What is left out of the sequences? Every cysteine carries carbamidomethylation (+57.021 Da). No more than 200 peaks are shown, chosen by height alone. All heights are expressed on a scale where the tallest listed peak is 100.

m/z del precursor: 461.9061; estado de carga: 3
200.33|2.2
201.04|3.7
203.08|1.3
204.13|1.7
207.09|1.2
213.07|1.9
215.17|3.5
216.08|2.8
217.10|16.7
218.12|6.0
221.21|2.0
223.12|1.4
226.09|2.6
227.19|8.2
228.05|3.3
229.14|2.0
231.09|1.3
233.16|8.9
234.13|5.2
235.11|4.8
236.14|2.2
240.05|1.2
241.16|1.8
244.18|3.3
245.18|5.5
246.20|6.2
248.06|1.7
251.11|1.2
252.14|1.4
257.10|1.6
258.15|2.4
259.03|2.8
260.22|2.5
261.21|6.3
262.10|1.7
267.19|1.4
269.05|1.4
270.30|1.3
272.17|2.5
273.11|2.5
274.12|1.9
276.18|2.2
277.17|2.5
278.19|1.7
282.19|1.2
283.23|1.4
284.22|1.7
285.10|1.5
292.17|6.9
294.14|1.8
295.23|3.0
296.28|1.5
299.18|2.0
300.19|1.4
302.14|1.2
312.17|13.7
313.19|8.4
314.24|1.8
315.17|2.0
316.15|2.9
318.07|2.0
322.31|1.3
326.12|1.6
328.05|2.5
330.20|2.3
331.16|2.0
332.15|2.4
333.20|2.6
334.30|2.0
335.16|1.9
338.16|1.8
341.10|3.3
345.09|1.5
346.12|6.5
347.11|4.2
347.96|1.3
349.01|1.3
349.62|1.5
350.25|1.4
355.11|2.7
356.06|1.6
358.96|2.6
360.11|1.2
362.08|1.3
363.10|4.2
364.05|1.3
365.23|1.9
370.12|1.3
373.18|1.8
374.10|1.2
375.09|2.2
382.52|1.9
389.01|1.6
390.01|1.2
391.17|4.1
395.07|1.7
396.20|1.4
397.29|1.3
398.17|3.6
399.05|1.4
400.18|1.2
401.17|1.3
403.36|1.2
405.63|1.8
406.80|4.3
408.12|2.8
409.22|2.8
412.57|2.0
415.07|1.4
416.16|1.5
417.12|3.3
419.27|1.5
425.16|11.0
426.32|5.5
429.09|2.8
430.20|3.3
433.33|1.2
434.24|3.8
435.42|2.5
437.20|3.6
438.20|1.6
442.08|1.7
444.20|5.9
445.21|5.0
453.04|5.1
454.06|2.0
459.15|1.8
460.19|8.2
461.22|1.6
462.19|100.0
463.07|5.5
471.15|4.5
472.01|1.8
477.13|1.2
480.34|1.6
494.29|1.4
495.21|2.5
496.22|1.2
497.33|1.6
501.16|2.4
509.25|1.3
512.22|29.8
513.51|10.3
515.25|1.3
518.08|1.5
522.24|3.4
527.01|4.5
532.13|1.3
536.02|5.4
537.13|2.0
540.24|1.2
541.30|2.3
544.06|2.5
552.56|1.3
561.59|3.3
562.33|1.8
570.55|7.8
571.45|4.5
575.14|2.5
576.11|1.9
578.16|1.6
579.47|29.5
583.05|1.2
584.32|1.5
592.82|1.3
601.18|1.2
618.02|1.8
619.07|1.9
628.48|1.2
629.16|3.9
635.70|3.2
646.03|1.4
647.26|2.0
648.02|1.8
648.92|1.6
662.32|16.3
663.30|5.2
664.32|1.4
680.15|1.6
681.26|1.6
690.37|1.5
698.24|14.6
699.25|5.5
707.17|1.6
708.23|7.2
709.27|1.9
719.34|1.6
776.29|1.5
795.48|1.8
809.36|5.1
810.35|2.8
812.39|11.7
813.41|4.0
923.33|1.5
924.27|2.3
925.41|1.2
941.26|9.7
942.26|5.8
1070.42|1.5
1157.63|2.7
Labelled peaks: 312.17 y2, 425.16 y3, 512.22 y4, 698.24 y5, 812.39 y6, 406.80 y6++, 941.26 y7, 1070.42 y8, 536.02 y8++, 1157.63 y9, 579.47 y9++, 635.70 y10++, 227.19 b2, 495.21 y4-NH3, 699.25 y5 M+1, 813.41 y6 M+1, 942.26 y7 M+1
Peptide matches:
- LISEENWSLHR, very high, 99%
Mods: none; Molecular formula: C61H94N18O19; Mass error: +1.6 ppm; Intensity explained: 22%; Cleavages seen: 9 of 10; Protein: Stress response UPF0229 protein YhbH (yhbH, P45742); Location: 10-20; Observed mass: 1382.696 Da; Specificity: one end was not made by the enzyme; Residues the ladder does not order: H10-R11

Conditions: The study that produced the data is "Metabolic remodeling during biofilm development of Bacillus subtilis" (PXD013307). Sample source (organism): Bacillus subtilis subsp. subtilis NCIB 3610 = ATCC 6051 = DSM 10. Sample details: strain: NCIB 3610; material: pellicle biofilm cells; time: 32 h. Proteolytic enzyme: trypsin. Ion dissociation was performed by HCD. MS2 resolution: low (0.5 m/z tolerance).